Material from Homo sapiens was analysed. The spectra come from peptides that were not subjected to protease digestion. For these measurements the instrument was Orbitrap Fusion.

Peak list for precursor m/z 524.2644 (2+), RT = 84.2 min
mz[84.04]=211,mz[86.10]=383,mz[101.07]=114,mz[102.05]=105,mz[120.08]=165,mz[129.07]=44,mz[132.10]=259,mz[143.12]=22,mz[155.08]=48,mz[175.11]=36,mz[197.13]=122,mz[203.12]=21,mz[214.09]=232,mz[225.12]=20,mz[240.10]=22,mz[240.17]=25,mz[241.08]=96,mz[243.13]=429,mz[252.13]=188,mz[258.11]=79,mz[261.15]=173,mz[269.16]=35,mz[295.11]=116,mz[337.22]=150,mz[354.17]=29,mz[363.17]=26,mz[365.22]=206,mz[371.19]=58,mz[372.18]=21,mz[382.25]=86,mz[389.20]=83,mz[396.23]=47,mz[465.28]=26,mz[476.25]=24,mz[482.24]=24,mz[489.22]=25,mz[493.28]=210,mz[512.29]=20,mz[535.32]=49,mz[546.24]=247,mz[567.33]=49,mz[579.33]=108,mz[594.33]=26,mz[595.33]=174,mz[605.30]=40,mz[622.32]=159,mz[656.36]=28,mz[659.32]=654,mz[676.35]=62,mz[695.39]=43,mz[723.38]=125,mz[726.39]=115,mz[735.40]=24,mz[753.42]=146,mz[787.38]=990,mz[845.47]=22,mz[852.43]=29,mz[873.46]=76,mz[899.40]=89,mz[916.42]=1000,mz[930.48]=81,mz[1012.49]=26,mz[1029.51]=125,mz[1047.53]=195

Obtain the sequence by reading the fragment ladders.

Precursor m/z = 524.2644, charge = 2+, neutral mass = 1046.514 Da.

Beginning at water plus a proton (19.018), read the y ions from the C-terminus:
y1 132.10: +113.08 = L/I
y2 261.15: +129.05 = E
y3 389.20: +128.05 = Q
y(n) 656.36: +267.16 = a gap that this step does not resolve
y(n) 753.42: +97.06 = P
The last y ion falls 294.10 short of MH+, which corresponds to a gap that may be F + M(+15.99), or M + Y (this step gives no order)

b series, read from the N-terminus, beginning at a proton (1.007):
b2 295.11: +294.10 = a gap that may be F + M(+15.99), or M + Y (this step gives no order)
b4 489.22: +194.11 = possibly P + P
b5 546.24: +57.02 = G
b6 659.32: +113.08 = L/I
b7 787.38: +128.06 = Q
b8 916.42: +129.04 = E
From the last b ion to the whole peptide (MH+, less water): 113.09 = L/I

Given the precursor mass, the b ion at 489.22 and the y ion at 656.36 break bonds that are 97.05 apart: P

From these steps alone: <gap 294.10>PPGLQEL. I and L are not distinguished.

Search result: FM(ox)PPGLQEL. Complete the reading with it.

Gap 294.10 -> FM(ox) (294.104)
Whole peptide: calculated 1046.511 Da, measured 1046.514.

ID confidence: 0.99
Peak annotations: y1+ = 132.10; y2+ = 261.15; y3+ = 389.20; y6+ = 656.36; y7+ = 753.42; b2+ = 295.11; b4+ = 489.22; b5+ = 546.24; b6+ = 659.32; b7+ = 787.38; b8+ = 916.42; y2-H2O+ = 243.13; y3-H2O+ = 371.19; y3-NH3+ = 372.18; y7-H2O+ = 735.40; b5-CH4SO+ = 482.24; b6-CH4SO+ = 595.33; b7-CH4SO+ = 723.38; b8-CH4SO+ = 852.43; b8-NH3+ = 899.40; precursor+ = 1047.53; int PG = 155.08; int QE-H2O = 240.10; int PPG = 252.13; int QE = 258.11; int PPGL = 365.22; int PGLQ = 396.23; int PPGLQ = 493.28; int PPGLQE = 622.32; imm E-H2O = 84.04; imm L/I = 86.10; imm Q = 101.07; imm E = 102.05; imm F = 120.08
Looks chimeric with: RLPPDFFGV, 2+, precursor 524.29. Ions: y2+ = 175.11; b5+ = 579.33; b6+ = 726.39; b7+ = 873.46; b8+ = 930.48